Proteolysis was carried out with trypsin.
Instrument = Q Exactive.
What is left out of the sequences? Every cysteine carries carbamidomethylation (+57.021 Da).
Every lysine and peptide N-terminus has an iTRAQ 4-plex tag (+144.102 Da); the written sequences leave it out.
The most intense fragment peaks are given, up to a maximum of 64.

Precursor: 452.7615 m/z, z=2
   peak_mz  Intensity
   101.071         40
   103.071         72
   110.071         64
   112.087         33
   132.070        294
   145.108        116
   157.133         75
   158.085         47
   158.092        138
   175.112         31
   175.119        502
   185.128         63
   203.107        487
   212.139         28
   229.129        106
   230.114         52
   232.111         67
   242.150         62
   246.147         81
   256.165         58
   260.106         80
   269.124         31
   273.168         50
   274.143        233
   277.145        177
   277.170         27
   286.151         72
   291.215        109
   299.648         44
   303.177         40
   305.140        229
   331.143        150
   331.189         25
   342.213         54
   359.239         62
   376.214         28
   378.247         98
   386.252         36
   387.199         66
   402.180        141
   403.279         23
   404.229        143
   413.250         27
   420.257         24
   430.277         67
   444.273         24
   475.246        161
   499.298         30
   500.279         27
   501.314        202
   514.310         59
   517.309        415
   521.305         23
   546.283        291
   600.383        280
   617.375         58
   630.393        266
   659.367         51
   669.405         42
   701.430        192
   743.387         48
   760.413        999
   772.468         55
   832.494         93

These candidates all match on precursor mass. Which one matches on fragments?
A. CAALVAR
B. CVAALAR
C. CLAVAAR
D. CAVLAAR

It is B, CVAALAR. Count of matched b and y ions: 4 for A, 9 for B, 4 for C and 6 for D.

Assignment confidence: firm
Peak labels:
m/z 112.09: imm(R-NH3)
m/z 145.11: intact tag
m/z 158.09: y1-NH3
m/z 175.12: y1
m/z 229.13: y2-NH3
m/z 242.15: internal VAA
m/z 256.17: internal AAL
m/z 277.15: a1
m/z 305.14: b1
m/z 342.21: y3-NH3
m/z 359.24: y3
m/z 376.21: a2
m/z 413.25: y4-NH3
m/z 430.28: y4
m/z 475.25: b3
m/z 501.31: y5
m/z 546.28: b4
m/z 600.38: y6
m/z 659.37: b5